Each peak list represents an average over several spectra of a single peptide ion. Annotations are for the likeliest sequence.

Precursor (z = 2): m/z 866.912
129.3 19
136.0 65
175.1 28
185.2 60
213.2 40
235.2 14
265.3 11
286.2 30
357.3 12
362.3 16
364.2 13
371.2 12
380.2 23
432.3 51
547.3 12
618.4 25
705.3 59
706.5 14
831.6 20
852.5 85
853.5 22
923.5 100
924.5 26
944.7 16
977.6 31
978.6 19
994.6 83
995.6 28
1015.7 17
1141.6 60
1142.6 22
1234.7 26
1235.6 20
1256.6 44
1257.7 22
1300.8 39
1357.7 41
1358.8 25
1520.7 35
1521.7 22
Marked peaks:
- 175.1: y1+ +R
- 432.3: y3+ +QE
- 547.3: y4+ +D
- 618.4: y5+ +A
- 705.3: y6+ +S
- 852.5: y7+ +F
- 923.5: y8+ +A
- 994.6: y9+ +A
- 1141.6: y10+ +F
- 1256.6: y11+ +D
- 1357.7: y12+ +T
- 1520.7: y13+ +Y
- 213.2: b2+ +LV
- 286.2: y2-H2O+
- 185.2: a2+
- 136.0: Y immonium
- 706.5: y6+ M+1
- 853.5: y7+ M+1
- 924.5: y8+ M+1
- 995.6: y9+ M+1
- 1142.6: y10+ M+1
- 1257.7: y11+ M+1
- 1358.8: y12+ M+1
- 1521.7: y13+ M+1
Hits:
1) LVYTDFAAFSADQER | very strong, 99%
PTMs: none | Molecular formula: C78H113N19O26 | Calculated monoisotopic mass: 1731.8104 Da | Bond coverage: 12 of 14 | Stretches of unproven order: L1-V2, Q13-E14

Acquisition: The biological material was derived from Zea mays. Precursor fragmentation: HCD. The fragment scans are low resolution (about ±0.5 m/z).